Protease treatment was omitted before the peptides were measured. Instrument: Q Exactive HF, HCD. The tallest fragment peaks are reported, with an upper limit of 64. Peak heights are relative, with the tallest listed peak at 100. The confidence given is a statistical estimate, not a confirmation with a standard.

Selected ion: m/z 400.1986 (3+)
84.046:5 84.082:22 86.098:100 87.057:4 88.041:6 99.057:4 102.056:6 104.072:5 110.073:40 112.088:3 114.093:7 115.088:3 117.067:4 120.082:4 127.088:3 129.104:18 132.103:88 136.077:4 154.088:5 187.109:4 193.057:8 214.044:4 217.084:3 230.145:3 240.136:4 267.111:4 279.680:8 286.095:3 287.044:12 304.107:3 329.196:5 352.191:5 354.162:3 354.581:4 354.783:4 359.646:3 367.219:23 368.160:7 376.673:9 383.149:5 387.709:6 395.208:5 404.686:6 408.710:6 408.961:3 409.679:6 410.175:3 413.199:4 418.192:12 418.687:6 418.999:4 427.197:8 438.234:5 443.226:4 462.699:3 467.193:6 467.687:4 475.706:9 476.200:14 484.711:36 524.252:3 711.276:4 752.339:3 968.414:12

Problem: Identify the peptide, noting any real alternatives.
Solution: KEHENNTDVL
ID confidence: confident

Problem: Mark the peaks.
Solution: y1 132.10, b3 395.21, b4 524.25, b6 752.34, b6++ 376.67, b7++ 427.20, b8 968.41, b8++ 484.71, y1-H2O 114.09, b2-H2O 240.14, b6-NH3++ 368.16, b7-H2O++ 418.19, b7-NH3++ 418.69, b8-H2O++ 475.71, b8-NH3++ 476.20, int(TD) 217.08, int(EH) 267.11, imm E-H2O 84.05, imm K-NH3 84.08, imm L/I 86.10, imm N 87.06, imm D 88.04, imm E 102.06, imm H 110.07

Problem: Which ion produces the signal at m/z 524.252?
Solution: m/z: 524.252 | Ion: b4 | Description: the first 4 residues (KEHE), charge 1+